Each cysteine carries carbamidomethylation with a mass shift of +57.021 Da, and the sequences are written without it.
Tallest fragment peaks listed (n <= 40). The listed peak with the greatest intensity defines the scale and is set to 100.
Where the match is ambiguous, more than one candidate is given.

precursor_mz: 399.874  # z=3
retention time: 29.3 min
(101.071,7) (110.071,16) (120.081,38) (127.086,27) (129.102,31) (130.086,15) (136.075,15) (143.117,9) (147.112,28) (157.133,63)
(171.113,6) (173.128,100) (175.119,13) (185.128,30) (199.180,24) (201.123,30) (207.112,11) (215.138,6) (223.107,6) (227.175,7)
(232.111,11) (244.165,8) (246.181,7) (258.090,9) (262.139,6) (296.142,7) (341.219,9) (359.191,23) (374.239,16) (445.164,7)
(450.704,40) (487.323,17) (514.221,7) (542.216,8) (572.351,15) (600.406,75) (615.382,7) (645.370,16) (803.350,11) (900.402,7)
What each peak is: 147.112 -> y1, 262.139 -> y2, 359.191 -> y3, 803.350 -> y6, 900.402 -> y7, 450.704 -> y7++, 185.128 -> b2, 129.102 -> y1-H2O, 130.086 -> y1-NH3, 157.133 -> a2, 445.164 -> internal CFH, 542.216 -> internal PCFH, 110.071 -> immonium H, 120.081 -> immonium F
Top hit: AIIPCFHPDK (99%)
Modifications: only the fixed ones
Calculated monoisotopic mass: 1196.6012 Da
Explained intensity: 41%
Bonds covered: 6 of 9
Measured neutral mass: 1196.600 Da
Termini: one end was not made by the enzyme

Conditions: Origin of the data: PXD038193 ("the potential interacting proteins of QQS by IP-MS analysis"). In terms of species, the sample is from Arabidopsis thaliana. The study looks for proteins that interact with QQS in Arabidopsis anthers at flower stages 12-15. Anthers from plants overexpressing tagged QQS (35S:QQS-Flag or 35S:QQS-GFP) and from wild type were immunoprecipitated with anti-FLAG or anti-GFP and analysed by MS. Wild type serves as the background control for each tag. Sample conditions: material: anthers; time: flower stage 12-15; genotype: QQS overexpression (35S:QQS-GFP); extract: anti-GFP immunoprecipitation. The digestion used trypsin. The peptide ions were fragmented by HCD; the mass spectrometer was LTQ.